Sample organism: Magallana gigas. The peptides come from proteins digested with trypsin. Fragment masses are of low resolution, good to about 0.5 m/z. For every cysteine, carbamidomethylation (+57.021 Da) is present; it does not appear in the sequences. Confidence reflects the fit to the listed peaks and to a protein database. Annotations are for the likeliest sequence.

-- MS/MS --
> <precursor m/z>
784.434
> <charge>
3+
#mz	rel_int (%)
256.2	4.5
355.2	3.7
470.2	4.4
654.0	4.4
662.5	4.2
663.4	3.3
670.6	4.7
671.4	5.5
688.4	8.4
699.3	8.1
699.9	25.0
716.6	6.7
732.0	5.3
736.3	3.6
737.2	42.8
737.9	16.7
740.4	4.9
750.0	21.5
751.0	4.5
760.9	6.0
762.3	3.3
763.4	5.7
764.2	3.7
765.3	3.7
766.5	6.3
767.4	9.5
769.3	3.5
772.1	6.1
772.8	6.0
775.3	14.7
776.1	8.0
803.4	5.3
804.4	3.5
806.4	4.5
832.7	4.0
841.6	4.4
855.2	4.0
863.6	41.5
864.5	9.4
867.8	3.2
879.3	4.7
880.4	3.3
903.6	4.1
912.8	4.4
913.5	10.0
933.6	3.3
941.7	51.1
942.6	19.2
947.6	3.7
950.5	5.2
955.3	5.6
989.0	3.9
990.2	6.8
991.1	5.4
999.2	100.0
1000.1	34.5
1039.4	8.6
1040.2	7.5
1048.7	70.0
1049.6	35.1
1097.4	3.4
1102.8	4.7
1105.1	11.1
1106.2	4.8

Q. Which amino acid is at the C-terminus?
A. Lysine (K).

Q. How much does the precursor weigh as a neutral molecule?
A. 2350.280 Da = 3 × (m/z − 1.00728).

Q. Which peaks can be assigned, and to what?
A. 256.2 = b3, 355.2 = b4, 470.2 = b5, 737.2 = y19 3+, 740.4 = b8, 750.0 = y12 2+, 806.4 = y13 2+, 863.6 = y14 2+, 941.7 = y16 2+, 950.5 = b10, 999.2 = y17 2+, 1048.7 = y18 2+, 1105.1 = y19 2+

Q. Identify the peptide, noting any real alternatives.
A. AAIVDGVNIPELKEDRLEIEK (0.99)